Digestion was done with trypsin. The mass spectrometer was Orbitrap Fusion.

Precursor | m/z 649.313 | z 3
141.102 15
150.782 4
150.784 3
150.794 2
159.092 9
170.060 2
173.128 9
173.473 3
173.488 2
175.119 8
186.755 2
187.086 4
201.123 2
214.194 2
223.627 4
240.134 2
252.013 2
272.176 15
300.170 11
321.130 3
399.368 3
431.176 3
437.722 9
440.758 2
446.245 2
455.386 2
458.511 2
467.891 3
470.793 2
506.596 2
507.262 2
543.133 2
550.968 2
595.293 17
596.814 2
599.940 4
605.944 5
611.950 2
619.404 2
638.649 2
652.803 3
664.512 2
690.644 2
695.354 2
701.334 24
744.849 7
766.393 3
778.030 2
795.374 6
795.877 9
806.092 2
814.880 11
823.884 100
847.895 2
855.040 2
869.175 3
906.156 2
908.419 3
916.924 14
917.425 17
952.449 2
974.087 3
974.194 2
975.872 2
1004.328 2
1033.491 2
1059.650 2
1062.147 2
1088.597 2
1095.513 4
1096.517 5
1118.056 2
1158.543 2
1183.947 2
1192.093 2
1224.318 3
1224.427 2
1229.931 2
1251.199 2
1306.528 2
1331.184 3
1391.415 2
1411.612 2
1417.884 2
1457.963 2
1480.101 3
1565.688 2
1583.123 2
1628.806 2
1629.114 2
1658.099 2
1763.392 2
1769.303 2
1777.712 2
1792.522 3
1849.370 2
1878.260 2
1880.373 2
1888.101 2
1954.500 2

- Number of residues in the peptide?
  17 residues long.

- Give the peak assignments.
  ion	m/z
y_1	175.119
y_3	446.245
y_3²⁺	223.627
y_7²⁺	437.722
y_10²⁺	595.293
y_11²⁺	652.803
y_12²⁺	701.334
y_13²⁺	744.849
y_14²⁺	795.374
y_15²⁺	823.884
y_16²⁺	916.924
b_2	300.170
y_15-H2O²⁺	814.880
y_16-NH3²⁺	908.419
a_2	272.176
internal SI-CO	173.128
internal SI	201.123
internal DSID	431.176
immonium W	159.092
y_14²⁺ 13C	795.877
y_16²⁺ 13C	917.425

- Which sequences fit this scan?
  IWGTSPDSIDIAEDRDR (near certain)

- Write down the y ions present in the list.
  y1, y3, y7, y10, y11, y12, y13, y14, y15 and y16.

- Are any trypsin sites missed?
  1 found, after R15.

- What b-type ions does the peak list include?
  b2.

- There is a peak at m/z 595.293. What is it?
  That peak, m/z 595.293, is y_10²⁺: the last 10 residues (SIDIAEDRDR), charge 2+.